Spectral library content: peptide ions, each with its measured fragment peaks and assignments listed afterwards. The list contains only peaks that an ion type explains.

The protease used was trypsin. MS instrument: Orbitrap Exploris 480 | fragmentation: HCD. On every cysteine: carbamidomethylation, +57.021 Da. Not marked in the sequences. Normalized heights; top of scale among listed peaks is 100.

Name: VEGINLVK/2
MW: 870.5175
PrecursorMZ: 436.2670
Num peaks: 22
200.1396 5 int. IN-CO
201.1235 71 a2
228.1346 7 int. IN
229.1186 28 b2
246.1815 10 y2
285.1562 27 int. GIN
286.1404 4 b3
327.2033 4 int. NLV
341.2184 1 int. INL
359.2660 7 y3
398.2405 21 int. GINL
414.1991 4 int. EGIN
456.2824 2 y4-NH3
473.3089 12 y4
513.2676 3 b5
586.3926 4 y5
598.3567 3 a6
609.3225 2 b6-NH3
626.3510 4 b6
643.4138 100 y6
754.4460 14 y7-H2O
772.4563 66 y7
Posterior probability: 99%